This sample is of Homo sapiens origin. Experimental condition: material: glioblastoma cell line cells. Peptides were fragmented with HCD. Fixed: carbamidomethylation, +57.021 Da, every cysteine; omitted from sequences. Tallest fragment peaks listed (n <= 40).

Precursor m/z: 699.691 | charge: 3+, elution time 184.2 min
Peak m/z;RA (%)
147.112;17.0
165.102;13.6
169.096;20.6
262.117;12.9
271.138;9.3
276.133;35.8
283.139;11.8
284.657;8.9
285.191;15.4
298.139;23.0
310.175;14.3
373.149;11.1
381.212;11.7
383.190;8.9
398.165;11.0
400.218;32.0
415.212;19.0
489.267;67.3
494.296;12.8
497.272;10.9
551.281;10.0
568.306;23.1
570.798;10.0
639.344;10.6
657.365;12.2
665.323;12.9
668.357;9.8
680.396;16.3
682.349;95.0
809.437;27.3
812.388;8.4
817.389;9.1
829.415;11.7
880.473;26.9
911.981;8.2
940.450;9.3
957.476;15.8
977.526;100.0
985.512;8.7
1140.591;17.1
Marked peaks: y(9) 977.53, b(6) 682.35, y(9)++ 489.27, int. FQ 276.13, b(3) 400.22, y(7) 809.44, y(8) 880.47, b(5) 568.31, int. PAE 298.14, int. PA 169.10, b(7)++ 415.21, y(10) 1140.59, y(1) 147.11, y(6) 680.40, b(8) 957.48, b(2) 285.19, y(2) 310.18, int. NF 262.12, b(6)-NH3 665.32, y(4) 494.30, int. PAN 283.14, b(7) 829.42, y(3) 381.21, int. DPAN 398.17, b(4) 497.27, y(10)++ 570.80, b(5)-NH3 551.28, b(8)-NH3 940.45, b(3)-NH3 383.19, b(5)++ 284.66, b(7)-NH3 812.39
Assignment: (carb)-LKDPANFQYPAESVLAYK, high
Modified residues: carbamylation on the N-terminus | Formula: C97H145N23O29 | Monoisotopic mass: 2096.0579 Da | Protein match: NAD(P)H dehydrogenase [quinone] 1 (NQO1, P15559) | Protein positions: 60-77 | Precursor neutral mass: 2096.051 Da